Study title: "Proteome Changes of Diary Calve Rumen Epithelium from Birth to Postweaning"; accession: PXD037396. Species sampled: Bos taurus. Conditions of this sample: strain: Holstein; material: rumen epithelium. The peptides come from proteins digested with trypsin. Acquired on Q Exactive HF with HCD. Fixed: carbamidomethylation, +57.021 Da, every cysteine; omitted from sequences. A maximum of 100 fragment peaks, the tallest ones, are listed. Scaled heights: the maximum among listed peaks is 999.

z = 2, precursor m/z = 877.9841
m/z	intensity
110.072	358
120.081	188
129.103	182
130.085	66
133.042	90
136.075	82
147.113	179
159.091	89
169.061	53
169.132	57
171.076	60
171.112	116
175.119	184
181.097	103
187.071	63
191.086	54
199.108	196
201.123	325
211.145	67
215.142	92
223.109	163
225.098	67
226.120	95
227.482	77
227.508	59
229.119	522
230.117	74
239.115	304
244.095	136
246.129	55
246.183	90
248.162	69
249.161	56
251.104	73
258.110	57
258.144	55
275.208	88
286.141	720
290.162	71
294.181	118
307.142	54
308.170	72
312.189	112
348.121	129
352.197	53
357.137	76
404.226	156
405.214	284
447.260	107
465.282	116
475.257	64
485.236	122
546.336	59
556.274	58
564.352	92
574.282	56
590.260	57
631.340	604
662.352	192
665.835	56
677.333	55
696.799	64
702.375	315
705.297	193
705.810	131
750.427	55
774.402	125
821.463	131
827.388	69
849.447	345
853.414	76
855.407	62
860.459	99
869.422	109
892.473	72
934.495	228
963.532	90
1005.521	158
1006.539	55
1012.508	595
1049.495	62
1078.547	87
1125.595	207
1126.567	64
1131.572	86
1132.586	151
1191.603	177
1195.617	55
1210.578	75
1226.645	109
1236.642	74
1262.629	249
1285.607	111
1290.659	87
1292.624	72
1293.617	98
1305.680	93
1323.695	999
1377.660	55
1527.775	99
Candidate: HTLLVWAPSNYQVVK [very strong]
Mods: none; Elemental formula: C83H127N21O21; Error: +1.2 ppm; Explained intensity: 20%; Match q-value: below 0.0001; Measured neutral mass: 1753.954 Da; Stretches of unproven order: H1-T2, P8-V13
Peak annotations: y1 +K at 147.11, y2 +V at 246.18, y8 at 934.50, y9 +A at 1005.52, y10 +W at 1191.60, y11 +V at 1290.66, y12++ +L at 702.38, b2 +HT at 239.12, b3 +L at 352.20, b4 +L at 465.28, b5 +V at 564.35, b6 +W at 750.43, b7 +A at 821.46, y1-H2O at 129.10, y1-NH3 at 130.09, b5-H2O at 546.34, H immonium at 110.07, Y immonium at 136.08, W immonium at 159.09